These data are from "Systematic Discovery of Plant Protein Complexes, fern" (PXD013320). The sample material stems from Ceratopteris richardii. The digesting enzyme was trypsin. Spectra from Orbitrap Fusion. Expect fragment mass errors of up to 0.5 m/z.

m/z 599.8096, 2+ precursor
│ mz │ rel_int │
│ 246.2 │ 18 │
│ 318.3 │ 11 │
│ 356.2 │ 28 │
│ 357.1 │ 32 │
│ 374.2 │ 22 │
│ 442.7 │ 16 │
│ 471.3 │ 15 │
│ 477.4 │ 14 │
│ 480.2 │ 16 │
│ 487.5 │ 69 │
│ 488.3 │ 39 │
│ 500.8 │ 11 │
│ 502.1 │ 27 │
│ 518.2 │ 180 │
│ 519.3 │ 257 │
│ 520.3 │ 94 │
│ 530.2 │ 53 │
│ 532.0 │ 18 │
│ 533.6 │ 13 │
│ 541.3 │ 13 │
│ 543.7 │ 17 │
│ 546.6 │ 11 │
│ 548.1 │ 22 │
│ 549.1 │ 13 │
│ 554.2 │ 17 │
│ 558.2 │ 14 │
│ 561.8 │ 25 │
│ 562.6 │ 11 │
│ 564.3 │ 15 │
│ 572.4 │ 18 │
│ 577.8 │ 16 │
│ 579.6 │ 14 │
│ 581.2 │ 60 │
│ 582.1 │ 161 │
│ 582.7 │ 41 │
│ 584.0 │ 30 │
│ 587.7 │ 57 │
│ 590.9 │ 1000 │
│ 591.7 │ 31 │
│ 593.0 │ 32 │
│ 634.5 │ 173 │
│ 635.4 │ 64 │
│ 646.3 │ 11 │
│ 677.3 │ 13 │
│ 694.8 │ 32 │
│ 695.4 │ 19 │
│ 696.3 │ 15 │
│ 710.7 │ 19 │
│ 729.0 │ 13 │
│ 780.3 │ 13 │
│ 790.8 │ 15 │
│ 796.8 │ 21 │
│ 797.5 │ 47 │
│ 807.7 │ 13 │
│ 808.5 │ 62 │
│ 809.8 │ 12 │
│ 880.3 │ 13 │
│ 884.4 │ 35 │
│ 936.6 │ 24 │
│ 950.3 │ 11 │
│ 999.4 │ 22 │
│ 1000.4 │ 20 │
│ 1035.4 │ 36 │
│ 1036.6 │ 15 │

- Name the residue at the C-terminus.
  The residue is lysine (K).

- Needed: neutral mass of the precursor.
  Neutral mass: 1197.605 Da; formula: (m/z − 1.00728) × 2.

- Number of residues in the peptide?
  Residues: 10.

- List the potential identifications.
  {"QADSYFIQVK": "almost certain, 99%"}

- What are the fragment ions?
  590.9	prec-H2O++
634.5	y5
487.5	y4
635.4	y5 M+1
808.5	b7-NH3
1035.4	b9-NH3
356.2	y3-H2O
936.6	b8-NH3
548.1	b5-NH3
999.4	y8
1036.6	b9-NH3 M+1